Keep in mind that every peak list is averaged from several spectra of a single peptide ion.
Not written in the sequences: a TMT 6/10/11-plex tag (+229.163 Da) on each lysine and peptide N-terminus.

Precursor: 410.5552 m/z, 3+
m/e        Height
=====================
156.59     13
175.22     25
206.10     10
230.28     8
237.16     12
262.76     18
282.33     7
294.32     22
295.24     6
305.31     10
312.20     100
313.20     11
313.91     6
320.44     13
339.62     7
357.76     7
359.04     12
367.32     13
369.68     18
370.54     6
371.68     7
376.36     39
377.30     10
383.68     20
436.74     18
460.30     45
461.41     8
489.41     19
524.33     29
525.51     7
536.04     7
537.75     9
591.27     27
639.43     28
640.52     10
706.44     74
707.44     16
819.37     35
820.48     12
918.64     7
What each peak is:
175.22 → y1+ +R
312.20 → y2+ +H
156.59 → y2++
206.10 → y3++ +V
524.33 → y4+ +L
262.76 → y4++
639.43 → y5+ +D
320.44 → y5++
359.04 → b1+ +E
460.30 → b2+ +T
591.27 → b3+ +M
706.44 → b4+ +D
819.37 → b5+ +L
918.64 → b6+ +V
294.32 → y2-H2O+
461.41 → b2+ M+1
525.51 → y4+ M+1
640.52 → y5+ M+1
707.44 → b4+ M+1
820.48 → b5+ M+1
Interpretation: ETMDLVHR [almost certain]
Modified residues: only the fixed ones; Theoretical neutral mass: 1228.6437 Da; Share of listed intensity explained: 68%

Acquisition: Source organism: Zea mays. The fragmentation method was CID. Fragment masses are of low resolution, good to about 0.5 m/z.